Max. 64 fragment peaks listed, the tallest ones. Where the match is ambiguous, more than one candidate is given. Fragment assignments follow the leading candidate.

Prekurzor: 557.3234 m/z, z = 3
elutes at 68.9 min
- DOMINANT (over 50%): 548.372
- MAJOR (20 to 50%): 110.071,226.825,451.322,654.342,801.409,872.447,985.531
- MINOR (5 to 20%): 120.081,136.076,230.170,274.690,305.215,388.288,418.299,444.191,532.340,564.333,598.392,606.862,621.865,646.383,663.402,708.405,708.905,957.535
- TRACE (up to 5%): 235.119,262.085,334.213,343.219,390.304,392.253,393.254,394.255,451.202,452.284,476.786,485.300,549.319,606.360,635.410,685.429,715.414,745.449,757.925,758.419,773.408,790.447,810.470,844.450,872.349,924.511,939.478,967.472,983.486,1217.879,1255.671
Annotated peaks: {"110.07": "imm H", "120.08": "imm F", "235.12": "internal HP", "274.69": "y2(2+)", "305.22": "whole tag", "343.22": "y3(2+)", "451.32": "y1", "452.28": "b1", "548.37": "y2", "654.34": "b3", "685.43": "y3", "801.41": "b4", "844.45": "a5", "872.45": "b5", "957.54": "a6", "985.53": "b6"}
Proposed peptide: (+304.21)-FSDFALHPK(+304.21) (prob. 0.99)
Formula: C67[13C]14H122N14[15N]4O19
Bonds covered: 7 of 8
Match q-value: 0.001
Precursor neutral mass: 1668.948 Da
Likely co-fragmented peptide: (+304.21)-STAVFNM(+15.99)FK(+304.21) (3+), giving b3 564.33, y2 598.39, b4 663.40, b5 810.47, b6 924.51

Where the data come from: The protein sample was treated with trypsin for digestion. Acquired on Orbitrap Fusion Lumos.